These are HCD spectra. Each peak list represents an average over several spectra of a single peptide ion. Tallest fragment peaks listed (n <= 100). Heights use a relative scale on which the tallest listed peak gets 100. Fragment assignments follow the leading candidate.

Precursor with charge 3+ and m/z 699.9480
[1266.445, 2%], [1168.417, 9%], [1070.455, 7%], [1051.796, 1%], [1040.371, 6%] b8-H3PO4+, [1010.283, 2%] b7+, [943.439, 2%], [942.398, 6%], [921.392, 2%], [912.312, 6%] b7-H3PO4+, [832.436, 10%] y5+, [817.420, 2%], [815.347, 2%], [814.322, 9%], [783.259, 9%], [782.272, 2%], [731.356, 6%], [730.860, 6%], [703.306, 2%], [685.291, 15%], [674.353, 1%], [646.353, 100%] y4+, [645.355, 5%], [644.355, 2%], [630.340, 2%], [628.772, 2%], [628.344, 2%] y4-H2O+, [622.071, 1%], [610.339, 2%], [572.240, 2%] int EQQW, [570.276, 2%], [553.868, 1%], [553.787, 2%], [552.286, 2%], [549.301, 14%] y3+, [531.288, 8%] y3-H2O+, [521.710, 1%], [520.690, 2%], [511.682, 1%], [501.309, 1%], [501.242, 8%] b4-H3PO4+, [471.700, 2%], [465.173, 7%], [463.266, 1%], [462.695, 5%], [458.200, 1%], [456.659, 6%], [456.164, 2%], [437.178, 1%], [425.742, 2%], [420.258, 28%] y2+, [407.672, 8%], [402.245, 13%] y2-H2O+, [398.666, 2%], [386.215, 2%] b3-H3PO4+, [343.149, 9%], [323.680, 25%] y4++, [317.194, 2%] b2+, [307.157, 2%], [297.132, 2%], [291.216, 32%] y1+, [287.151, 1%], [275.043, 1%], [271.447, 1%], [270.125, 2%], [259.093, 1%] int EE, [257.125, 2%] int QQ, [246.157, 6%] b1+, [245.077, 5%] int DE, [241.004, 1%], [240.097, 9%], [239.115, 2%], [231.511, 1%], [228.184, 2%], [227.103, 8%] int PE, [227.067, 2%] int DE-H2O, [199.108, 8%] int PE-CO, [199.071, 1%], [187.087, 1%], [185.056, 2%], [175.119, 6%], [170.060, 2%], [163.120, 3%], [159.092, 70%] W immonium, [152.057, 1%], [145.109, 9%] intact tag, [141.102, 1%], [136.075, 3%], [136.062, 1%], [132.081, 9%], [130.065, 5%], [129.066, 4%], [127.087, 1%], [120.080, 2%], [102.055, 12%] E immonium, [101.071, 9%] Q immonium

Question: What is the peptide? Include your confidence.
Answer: (+144.10)-TAS(+79.97)DS(+79.97)DEQQWPEEK(+144.10)
Certainty: confident, 99%
Next best: none

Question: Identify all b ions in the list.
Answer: b1, b2 and b7.

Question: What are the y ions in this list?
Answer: y1, y2, y3, y4 and y5.